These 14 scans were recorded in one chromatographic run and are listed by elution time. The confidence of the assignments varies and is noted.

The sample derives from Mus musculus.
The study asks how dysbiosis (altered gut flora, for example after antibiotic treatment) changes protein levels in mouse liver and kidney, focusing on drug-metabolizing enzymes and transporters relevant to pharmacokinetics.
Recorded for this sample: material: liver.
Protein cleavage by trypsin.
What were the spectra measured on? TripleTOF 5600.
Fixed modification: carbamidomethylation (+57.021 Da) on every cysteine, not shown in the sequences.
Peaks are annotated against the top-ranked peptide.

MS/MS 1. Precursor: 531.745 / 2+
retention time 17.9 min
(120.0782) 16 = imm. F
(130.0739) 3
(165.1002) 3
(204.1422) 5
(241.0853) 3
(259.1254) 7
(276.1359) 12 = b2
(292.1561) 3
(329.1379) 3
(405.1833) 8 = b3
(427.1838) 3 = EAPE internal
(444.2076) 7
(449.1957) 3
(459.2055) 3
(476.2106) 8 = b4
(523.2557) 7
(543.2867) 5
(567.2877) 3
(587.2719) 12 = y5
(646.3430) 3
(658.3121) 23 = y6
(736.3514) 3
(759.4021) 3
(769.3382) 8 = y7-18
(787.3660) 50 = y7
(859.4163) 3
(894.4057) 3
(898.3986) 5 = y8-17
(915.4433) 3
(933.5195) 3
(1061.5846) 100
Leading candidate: FQEAPEEGR
Confidence: 0.90
Matched intensity: 45%
Protein: Flavin-containing monooxygenase 5 (Fmo5, P97872)
Order not shown by the fragments: F1-Q2, P5-R9

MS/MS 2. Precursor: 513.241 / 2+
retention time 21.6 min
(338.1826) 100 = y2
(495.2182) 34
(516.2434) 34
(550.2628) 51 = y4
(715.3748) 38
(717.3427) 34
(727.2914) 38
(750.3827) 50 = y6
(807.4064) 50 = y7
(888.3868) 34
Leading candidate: M[Oxidation]AGTVPDYR
Confidence: 0.99
Matched intensity: 54%
Protein: Glycine N-acyltransferase-like protein (Gm4952, Q5FW57)
Order not shown by the fragments: M1-A2, T4-V5, P6-D7, Y8-R9

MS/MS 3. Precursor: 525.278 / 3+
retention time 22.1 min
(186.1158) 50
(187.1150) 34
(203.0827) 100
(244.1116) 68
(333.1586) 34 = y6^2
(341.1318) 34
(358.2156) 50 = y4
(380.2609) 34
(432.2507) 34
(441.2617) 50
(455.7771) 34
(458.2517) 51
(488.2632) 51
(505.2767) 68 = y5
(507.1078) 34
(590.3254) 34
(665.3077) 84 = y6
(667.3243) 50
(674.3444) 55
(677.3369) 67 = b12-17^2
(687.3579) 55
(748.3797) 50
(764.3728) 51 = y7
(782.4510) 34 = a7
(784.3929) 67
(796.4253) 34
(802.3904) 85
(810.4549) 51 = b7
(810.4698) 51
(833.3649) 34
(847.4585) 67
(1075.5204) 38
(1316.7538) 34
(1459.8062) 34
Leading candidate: LKREPGEVCFPGGK
Confidence: 0.90
Matched intensity: 26%
Protein: Peroxisomal coenzyme A diphosphatase NUDT7 (Nudt7, Q99P30)
Order not shown by the fragments: L1-E7, P11-K14

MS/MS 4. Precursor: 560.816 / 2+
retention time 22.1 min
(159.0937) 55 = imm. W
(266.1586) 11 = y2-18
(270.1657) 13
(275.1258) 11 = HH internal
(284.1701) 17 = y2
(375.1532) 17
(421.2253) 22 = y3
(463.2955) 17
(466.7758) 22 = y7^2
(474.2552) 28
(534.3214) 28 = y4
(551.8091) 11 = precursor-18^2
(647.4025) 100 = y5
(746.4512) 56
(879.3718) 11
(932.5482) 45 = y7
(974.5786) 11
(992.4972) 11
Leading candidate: STWVILHHK
Confidence: 0.99
Matched intensity: 66%
Protein: Cytochrome b5 (Cyb5a, P56395)
Order not shown by the fragments: S1-T2, W3-V4, H8-K9

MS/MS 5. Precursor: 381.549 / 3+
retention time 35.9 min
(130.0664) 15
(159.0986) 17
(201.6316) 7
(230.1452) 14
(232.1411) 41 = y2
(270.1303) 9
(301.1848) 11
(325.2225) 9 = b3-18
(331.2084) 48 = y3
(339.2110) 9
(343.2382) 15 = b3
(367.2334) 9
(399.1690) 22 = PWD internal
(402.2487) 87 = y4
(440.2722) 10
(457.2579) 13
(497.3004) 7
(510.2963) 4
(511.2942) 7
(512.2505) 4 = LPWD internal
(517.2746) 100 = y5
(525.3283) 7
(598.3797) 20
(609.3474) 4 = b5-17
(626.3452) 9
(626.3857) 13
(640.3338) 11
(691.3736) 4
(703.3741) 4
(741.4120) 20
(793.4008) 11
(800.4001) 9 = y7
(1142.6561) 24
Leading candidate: TKLPWDAVGR
Confidence: 0.99
Matched intensity: 57%
Protein: Hydroxymethylglutaryl-CoA synthase, mitochondrial (Hmgcs2, P54869)
Order not shown by the fragments: T1-L3, P4-W5, G9-R10

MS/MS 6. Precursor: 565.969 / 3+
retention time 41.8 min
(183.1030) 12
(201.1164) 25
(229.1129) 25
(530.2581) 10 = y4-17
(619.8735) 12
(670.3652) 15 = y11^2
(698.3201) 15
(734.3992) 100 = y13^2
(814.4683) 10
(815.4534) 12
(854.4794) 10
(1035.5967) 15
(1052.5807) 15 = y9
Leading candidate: DLGATWVVLGHSERR
Confidence: 0.60
Other possibilities: other, probability 0.40

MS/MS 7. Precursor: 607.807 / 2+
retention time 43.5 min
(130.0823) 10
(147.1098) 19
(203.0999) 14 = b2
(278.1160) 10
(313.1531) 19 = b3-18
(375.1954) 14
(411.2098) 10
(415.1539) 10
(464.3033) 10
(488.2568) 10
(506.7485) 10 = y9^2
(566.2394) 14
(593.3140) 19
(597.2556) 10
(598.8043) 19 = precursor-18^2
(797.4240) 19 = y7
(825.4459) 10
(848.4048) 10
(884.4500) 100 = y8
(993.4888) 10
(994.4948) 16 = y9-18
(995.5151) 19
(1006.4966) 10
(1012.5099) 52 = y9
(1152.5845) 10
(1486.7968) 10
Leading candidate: TTQSGFEGFLK
Confidence: 0.90
Matched intensity: 54%
Protein: Uricase (Uox, P25688)
Order not shown by the fragments: G5-K11

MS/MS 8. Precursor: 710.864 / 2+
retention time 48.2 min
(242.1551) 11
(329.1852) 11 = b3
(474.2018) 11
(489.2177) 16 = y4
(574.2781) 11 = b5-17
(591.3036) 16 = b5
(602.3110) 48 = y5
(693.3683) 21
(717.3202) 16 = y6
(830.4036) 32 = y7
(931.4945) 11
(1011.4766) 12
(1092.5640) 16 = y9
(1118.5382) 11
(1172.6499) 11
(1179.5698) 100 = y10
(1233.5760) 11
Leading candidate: IQSYVLDIPGCR
Confidence: 0.90
Matched intensity: 73%
Protein: Stabilin-2 (Stab2, Q8R4U0)
Order not shown by the fragments: I1-Q2, Y4-V5, P9-R12

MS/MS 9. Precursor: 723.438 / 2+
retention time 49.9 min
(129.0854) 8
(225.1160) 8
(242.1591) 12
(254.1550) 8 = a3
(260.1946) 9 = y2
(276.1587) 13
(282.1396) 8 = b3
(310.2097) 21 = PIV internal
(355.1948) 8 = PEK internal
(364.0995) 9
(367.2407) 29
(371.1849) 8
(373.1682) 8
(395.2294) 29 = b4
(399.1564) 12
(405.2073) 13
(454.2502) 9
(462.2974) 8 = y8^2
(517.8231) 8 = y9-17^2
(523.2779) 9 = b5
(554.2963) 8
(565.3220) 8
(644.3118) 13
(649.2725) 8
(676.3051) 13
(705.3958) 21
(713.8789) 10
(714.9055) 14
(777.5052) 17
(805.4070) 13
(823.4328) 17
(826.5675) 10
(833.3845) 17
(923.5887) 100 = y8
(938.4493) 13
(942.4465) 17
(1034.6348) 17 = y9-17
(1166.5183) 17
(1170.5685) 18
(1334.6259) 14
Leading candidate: [Gln->pyro-Glu]-QGLLQPEKPIVLK
Confidence: 0.60
Other possibilities: [Gln->pyro-Glu]-QGILQPEKPIVLK, probability 0.30
Mass alone cannot separate the I and L versions.

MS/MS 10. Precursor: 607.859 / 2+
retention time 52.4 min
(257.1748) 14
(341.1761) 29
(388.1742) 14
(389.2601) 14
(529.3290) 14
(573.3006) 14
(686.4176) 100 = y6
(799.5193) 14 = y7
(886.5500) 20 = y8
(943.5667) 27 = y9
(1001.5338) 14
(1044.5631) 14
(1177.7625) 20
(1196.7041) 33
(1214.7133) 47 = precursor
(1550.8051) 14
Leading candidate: GLTGSLPSLLTR
Confidence: 0.90
Matched intensity: 52%
Protein: Stabilin-2 (Stab2, Q8R4U0)
Order not shown by the fragments: G1-T3, P7-R12

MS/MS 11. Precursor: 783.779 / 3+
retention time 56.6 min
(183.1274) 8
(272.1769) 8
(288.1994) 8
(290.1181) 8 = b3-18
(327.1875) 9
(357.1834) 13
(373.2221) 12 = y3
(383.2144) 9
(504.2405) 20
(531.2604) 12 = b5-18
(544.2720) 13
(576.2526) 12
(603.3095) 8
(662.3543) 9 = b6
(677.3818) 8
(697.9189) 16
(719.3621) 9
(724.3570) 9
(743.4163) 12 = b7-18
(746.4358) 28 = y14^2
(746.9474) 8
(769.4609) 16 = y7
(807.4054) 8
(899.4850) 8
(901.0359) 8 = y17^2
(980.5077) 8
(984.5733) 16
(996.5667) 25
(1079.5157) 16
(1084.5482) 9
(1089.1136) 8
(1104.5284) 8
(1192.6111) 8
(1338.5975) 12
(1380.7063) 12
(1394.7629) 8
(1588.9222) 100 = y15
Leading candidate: GSYQLLVPPPEALSKPLSVPTR
Confidence: 0.90
Matched intensity: 40%
Protein: Alanine--glyoxylate aminotransferase (Agxt, O35423)
Order not shown by the fragments: G1-L5, P9-K15, P16-V19, P20-R22

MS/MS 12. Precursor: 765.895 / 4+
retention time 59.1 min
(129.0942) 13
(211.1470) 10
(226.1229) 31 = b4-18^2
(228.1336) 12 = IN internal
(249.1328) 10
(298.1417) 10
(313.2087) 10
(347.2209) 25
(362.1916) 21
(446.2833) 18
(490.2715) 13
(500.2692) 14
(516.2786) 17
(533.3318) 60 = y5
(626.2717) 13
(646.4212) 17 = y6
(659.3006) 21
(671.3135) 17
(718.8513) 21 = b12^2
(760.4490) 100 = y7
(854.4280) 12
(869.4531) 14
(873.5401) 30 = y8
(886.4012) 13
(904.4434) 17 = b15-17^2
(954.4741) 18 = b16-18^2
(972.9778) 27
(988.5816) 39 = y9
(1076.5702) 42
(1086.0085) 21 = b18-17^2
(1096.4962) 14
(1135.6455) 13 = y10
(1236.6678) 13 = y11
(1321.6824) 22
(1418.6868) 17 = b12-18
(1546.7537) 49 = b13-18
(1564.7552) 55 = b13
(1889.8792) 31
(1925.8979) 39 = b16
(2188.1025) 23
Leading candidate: QDPKPLPYLCHSQPYTFDINLSVSLK
Confidence: 0.90
Matched intensity: 57%
Protein: Fumarylacetoacetase (Fah, P35505)
Order not shown by the fragments: Q1-S12, P14-Y15, S22-K26

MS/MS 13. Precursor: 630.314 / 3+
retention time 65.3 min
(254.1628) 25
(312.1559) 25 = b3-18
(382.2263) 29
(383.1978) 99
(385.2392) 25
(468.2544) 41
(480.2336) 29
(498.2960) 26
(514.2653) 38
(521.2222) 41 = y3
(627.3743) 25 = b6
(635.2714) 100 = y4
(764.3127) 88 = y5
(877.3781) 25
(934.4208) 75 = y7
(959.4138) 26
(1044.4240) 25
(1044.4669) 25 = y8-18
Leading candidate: ESLALIAEQGLENCWR
Confidence: 0.90
Matched intensity: 49%
Protein: Alanine--glyoxylate aminotransferase (Agxt, O35423)
Order not shown by the fragments: E1-I6, A7-Q9, G10-L11, C14-R16

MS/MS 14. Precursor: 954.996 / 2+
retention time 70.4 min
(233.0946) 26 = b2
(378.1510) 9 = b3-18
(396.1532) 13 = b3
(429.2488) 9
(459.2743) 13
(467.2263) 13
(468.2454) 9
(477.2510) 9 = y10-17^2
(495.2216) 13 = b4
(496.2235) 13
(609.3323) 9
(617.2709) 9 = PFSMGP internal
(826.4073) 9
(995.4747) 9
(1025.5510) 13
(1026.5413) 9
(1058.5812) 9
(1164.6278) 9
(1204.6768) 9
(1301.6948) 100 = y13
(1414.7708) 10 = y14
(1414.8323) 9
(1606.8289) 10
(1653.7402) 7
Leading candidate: TMYVIPFSMGPLGSPLAK
Confidence: 0.60
Other possibilities: other, probability 0.40